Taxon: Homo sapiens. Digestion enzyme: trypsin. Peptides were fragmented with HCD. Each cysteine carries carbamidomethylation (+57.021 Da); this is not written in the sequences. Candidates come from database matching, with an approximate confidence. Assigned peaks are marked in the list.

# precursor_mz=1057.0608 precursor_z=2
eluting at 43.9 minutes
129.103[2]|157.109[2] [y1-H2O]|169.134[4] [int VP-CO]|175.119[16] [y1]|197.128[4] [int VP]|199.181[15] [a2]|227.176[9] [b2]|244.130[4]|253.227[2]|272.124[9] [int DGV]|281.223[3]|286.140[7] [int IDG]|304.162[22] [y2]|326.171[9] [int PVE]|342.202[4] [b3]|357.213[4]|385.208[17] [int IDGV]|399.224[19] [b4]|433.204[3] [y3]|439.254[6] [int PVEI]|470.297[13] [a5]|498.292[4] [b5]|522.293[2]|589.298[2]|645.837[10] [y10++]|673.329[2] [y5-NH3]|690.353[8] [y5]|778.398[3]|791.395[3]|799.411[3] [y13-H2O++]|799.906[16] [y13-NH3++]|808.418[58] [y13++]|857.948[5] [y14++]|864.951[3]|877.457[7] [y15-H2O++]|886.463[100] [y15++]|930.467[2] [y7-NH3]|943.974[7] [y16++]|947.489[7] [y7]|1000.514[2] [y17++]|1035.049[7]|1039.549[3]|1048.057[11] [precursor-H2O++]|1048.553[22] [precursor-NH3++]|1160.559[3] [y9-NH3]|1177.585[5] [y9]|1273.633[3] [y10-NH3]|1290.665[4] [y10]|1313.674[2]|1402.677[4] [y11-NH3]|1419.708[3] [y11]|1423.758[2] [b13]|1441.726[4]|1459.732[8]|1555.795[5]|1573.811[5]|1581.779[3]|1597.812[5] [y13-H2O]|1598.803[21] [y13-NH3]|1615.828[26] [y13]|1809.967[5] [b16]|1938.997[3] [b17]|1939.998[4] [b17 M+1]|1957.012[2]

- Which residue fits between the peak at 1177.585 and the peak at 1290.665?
  The interval measures 113.080 and matches leucine or isoleucine (L/I), residue mass 113.084.

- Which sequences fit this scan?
  IIDGVPVEITEKETREER, firm, 99%

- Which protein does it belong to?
  Periostin (POSTN, Q15063), residues 736 to 753.

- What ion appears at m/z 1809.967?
  Ion b16 is the peak at m/z 1809.967: the first 16 residues (IIDGVPVEITEKETRE), charge 1+.